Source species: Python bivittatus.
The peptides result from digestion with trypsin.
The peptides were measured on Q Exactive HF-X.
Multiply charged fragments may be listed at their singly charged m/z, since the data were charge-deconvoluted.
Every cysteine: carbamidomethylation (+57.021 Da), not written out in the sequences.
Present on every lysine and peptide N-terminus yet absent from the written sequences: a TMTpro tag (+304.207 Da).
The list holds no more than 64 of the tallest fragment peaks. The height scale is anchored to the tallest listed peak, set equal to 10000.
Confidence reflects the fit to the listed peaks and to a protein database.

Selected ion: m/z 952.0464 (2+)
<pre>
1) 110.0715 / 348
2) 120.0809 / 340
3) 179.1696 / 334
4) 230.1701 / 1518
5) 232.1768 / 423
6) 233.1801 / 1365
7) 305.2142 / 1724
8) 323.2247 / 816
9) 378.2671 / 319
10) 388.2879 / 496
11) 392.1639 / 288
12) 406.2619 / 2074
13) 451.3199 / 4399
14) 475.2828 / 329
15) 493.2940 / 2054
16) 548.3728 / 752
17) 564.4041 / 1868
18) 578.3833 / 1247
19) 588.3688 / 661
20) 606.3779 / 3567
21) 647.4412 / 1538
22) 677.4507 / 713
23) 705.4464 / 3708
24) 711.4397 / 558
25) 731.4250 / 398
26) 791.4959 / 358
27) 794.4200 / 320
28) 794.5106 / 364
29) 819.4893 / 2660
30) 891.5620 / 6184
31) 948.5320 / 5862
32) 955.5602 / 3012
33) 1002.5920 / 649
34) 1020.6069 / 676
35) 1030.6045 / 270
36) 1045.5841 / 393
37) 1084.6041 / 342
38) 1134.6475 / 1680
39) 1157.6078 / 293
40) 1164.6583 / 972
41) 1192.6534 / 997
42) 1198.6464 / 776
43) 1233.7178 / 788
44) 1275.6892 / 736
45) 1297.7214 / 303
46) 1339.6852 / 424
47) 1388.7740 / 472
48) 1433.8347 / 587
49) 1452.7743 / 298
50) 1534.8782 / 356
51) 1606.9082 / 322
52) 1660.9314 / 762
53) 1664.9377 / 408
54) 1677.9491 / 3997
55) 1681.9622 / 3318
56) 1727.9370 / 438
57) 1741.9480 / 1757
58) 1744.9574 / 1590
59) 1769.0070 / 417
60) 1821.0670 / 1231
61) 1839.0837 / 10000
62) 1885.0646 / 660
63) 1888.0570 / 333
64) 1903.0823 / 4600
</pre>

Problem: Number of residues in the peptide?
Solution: 11 residues long.

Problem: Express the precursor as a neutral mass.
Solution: 1902.078 Da, from (m/z − 1.00728) × 2.

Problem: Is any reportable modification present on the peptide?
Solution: Yes, this peptide carries oxidation on M9.

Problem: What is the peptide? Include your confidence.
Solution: {"TSLVNEPFM[Oxidation]LK": "very strong"}

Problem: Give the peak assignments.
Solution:
m/z 451.3199: y(1)
m/z 564.4041: y(2)
m/z 711.4397: y(3)
m/z 955.5602: y(5)
m/z 1084.6041: y(6)
m/z 1198.6464: y(7)
m/z 1297.7214: y(8)
m/z 406.2619: b(1)
m/z 493.2940: b(2)
m/z 606.3779: b(3)
m/z 705.4464: b(4)
m/z 819.4893: b(5)
m/z 948.5320: b(6)
m/z 1045.5841: b(7)
m/z 1192.6534: b(8)
m/z 1339.6852: b(9)
m/z 1452.7743: b(10)
m/z 647.4412: y(3)-CH4SO
m/z 794.5106: y(4)-CH4SO
m/z 891.5620: y(5)-CH4SO
m/z 1020.6069: y(6)-CH4SO
m/z 1134.6475: y(7)-CH4SO
m/z 1233.7178: y(8)-CH4SO
m/z 1433.8347: y(10)-CH4SO
m/z 475.2828: b(2)-H2O
m/z 588.3688: b(3)-H2O
m/z 1275.6892: b(9)-CH4SO
m/z 1388.7740: b(10)-CH4SO
m/z 378.2671: a(1)
m/z 578.3833: a(3)
m/z 677.4507: a(4)
m/z 791.4959: a(5)
m/z 1164.6583: a(8)
m/z 1903.0823: parent
m/z 392.1639: internal PFM[Oxidation]
m/z 120.0809: Imm-F
m/z 305.2142: whole tag

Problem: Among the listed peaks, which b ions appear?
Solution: b1, b2, b3, b4, b5, b6, b7, b8, b9 and b10.

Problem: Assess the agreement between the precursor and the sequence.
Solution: The m/z should be 952.0464 in theory, so the error is 0.0 ppm.

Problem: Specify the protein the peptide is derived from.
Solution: Four and a half LIM domains protein 1 (FHL1, A0A9F2NR56), residues 89 to 99.